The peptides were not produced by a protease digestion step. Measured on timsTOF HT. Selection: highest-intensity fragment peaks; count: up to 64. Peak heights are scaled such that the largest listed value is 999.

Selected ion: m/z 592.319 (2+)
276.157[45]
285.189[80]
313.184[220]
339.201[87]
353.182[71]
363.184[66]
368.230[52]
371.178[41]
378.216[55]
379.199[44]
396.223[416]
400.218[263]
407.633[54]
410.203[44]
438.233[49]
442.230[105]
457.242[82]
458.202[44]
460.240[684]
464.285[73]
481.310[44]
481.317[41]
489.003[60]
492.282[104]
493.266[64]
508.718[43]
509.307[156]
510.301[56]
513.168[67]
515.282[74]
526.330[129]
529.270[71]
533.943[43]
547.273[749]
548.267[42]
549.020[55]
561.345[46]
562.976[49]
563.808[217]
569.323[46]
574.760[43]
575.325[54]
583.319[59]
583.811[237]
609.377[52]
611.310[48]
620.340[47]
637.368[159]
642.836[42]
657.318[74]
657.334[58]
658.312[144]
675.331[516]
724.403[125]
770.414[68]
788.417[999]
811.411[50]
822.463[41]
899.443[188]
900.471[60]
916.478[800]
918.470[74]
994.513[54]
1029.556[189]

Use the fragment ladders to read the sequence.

A neutral mass of 1182.623 Da follows from the precursor at m/z 592.319 with charge 2+.

y ions: C-terminus first, starting mass water plus a proton (19.018):
y2 276.157: +257.139 = possibly E + K, or R + T
y3 363.184: +87.027 = S
y4 460.240: +97.056 = P
y5 547.273: +87.033 = S
y6 675.331: +128.058 = Q
y7 788.417: +113.086 = L/I
y8 916.478: +128.061 = Q
y9 1029.556: +113.078 = L/I
End of the y ladder to MH+: 154.07 = possibly G + P

b series, read from the N-terminus, beginning at a proton (1.007):
b? 396.223: +395.216 = an unresolved gap
b? 509.307: +113.084 = L/I
b? 637.368: +128.061 = Q
b? 724.403: +87.035 = S

What the steps support is [154.07]LQLQSPS[257.139]; they leave the rest open. Read L as L or I.

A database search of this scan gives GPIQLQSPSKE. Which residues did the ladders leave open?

154.07 Da is GP, whose residues add up to 154.074.
257.139 Da is KE, whose residues add up to 257.138.
The whole peptide comes to 1182.624 Da, against 1182.623 measured.

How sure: very high, 99%
Peak annotations: 276.157 = y(2); 313.184 = PSK internal; 339.201 = PIQ internal; 363.184 = y(3); 368.230 = a(4); 378.216 = b(4)-H2O; 379.199 = b(4)-NH3; 396.223 = b(4); 400.218 = SPSK internal; 442.230 = y(4)-H2O; 457.242 = QLQS internal; 460.240 = y(4); 481.317 = a(5); 492.282 = b(5)-NH3; 509.307 = b(5); 515.282 = y(9)^2; 529.270 = y(5)-H2O; 547.273 = y(5); 563.808 = y(10)^2; 583.319 = precursor-H2O^2; 583.811 = precursor-NH3^2; 620.340 = b(6)-NH3; 637.368 = b(6); 657.318 = y(6)-H2O; 658.312 = y(6)-NH3; 675.331 = y(6); 724.403 = b(7); 770.414 = y(7)-H2O; 788.417 = y(7); 899.443 = y(8)-NH3; 916.478 = y(8); 1029.556 = y(9)